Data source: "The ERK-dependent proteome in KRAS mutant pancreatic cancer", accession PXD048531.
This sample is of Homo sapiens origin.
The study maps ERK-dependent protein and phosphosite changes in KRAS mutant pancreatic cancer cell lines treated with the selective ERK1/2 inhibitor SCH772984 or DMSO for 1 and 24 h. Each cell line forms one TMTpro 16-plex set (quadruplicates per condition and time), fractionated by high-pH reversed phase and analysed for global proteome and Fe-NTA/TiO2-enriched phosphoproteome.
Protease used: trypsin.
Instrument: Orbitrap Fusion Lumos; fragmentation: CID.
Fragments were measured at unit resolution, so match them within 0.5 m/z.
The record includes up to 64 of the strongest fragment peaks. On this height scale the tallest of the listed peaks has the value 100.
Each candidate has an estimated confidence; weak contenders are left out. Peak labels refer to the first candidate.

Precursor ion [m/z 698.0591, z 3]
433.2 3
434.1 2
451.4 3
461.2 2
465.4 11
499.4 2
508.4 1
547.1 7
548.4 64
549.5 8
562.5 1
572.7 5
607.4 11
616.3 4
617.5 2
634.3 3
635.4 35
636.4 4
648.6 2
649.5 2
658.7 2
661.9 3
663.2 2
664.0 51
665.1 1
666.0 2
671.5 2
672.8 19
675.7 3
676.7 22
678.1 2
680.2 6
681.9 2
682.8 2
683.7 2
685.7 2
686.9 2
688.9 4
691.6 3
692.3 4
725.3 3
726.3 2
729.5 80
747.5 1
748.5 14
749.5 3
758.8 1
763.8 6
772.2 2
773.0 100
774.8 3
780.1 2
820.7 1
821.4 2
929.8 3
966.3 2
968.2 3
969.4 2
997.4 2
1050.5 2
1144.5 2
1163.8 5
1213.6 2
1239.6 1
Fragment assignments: [(451.4, "y1 +K(+304.21)"), (548.4, "y2 +P"), (635.4, "y3 +S"), (748.5, "y4 +I"), (997.4, "b6"), (1144.5, "b7 +F"), (616.3, "b8²⁺ +S"), (672.8, "b9²⁺ +I"), (729.5, "b10²⁺ +I"), (773.0, "b11²⁺ +S"), (607.4, "b8-H2O²⁺"), (664.0, "b9-H2O²⁺"), (549.5, "y2 isotope"), (636.4, "y3 isotope"), (749.5, "y4 isotope")]
Putative peptide: (+304.21)-ESGQQYFSIISPK(+304.21)
Posterior probability: 99%
Other possibilities: none
Modifications: a TMTpro tag on the N-terminus and a TMTpro tag on K13
Chemical formula: C83[13C]14H152N18[15N]4O28
Mass error: +2.7 ppm
Share of listed intensity explained: 73%
Cleavages seen: 7 of 12
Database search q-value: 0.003
Taxon: Homo sapiens